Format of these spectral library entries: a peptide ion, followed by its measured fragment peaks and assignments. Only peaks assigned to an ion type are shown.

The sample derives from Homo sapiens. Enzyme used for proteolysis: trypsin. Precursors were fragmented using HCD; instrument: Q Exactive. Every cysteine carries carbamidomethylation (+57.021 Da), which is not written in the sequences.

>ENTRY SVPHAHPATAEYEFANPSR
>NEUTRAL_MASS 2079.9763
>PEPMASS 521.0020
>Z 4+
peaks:
1) 102.055 [23] imm E
2) 120.081 [100] imm F
3) 136.076 [54] imm Y
4) 159.113 [37] a2
5) 175.119 [22] y1
6) 187.108 [10] b2
7) 293.113 [9] EY internal
8) 342.177 [10] y3-NH3
9) 359.203 [59] y3
10) 443.215 [13] PHAH internal
11) 456.218 [8] y4-NH3
12) 473.246 [54] y4
13) 544.283 [47] y5
14) 549.769 [43] b11++
15) 629.315 [10] b6
16) 631.302 [14] b12++
17) 691.351 [35] y6
18) 695.822 [18] b13++
19) 1098.531 [19] b11
ID confidence: 99%

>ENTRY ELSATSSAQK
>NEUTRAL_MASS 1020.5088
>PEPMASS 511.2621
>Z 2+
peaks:
1) 102.055 [7] a1
2) 129.102 [8] y1-H2O
3) 130.086 [5] y1-NH3
4) 131.081 [14] SA-CO internal
5) 141.065 [4] SA-H2O internal
6) 147.113 [9] y1
7) 159.077 [12] SA internal
8) 173.092 [4] AT internal
9) 215.139 [98] a2
10) 225.123 [17] b2-H2O
11) 242.113 [4] SAT-H2O internal
12) 243.134 [15] b2
13) 257.161 [8] y2-H2O
14) 258.145 [11] y2-NH3
15) 260.123 [5] SAT internal
16) 275.171 [13] y2
17) 312.155 [25] b3-H2O
18) 346.208 [12] y3
19) 381.192 [11] y8-H2O++
20) 383.192 [4] b4-H2O
21) 433.240 [17] y4
22) 484.243 [10] b5-H2O
23) 520.272 [45] y5
24) 603.307 [5] y6-H2O
25) 621.319 [74] y6
26) 674.343 [4] y7-H2O
27) 692.356 [32] y7
28) 761.376 [10] y8-H2O
29) 779.388 [100] y8
ID confidence: 99%

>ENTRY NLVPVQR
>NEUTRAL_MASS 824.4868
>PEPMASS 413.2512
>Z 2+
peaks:
1) 158.092 [3] y1-NH3
2) 169.133 [4] VP-CO internal
3) 175.119 [17] y1
4) 197.128 [3] VP internal
5) 200.139 [51] a2
6) 228.134 [28] b2
7) 250.153 [10] y4++
8) 286.151 [5] y2-NH3
9) 303.177 [3] y2
10) 310.176 [4] b3-NH3
11) 325.186 [5] PVQ internal
12) 327.202 [14] b3
13) 482.271 [7] y4-NH3
14) 499.298 [100] y4
15) 598.366 [35] y5
ID confidence: 90%

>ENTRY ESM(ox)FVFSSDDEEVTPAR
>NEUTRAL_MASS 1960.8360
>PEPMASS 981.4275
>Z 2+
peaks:
1) 175.119 [39] y1
2) 343.209 [24] y3
3) 346.107 [44] b3-H2O
4) 364.117 [18] b3
5) 444.256 [20] y4
6) 493.175 [27] b4-H2O
7) 511.185 [16] b4
8) 592.241 [13] b5-H2O
9) 1118.492 [27] y10
10) 1205.519 [60] y11
11) 1352.597 [100] y12
12) 1451.662 [25] y13
ID confidence: 99%

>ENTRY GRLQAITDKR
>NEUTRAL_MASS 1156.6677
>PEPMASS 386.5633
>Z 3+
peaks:
1) 143.597 [5] y2-NH3++
2) 175.119 [32] y1
3) 197.103 [5] b2-NH3
4) 214.130 [6] b2
5) 228.140 [7] b4++
6) 255.145 [4] b5-NH3++
7) 260.147 [9] y4++
8) 263.658 [6] b5++
9) 286.189 [4] y2-NH3
10) 303.214 [100] y2
11) 327.214 [6] b3
12) 380.890 [4] parent-NH3+++
13) 418.241 [16] y3
14) 427.277 [5] a4
15) 455.272 [33] b4
16) 498.314 [48] a5
17) 509.283 [11] b5-NH3
18) 519.288 [65] y4
19) 526.309 [86] b5
20) 611.398 [9] a6
21) 632.371 [13] y5
22) 639.391 [7] b6
23) 703.408 [6] y6
ID confidence: 99%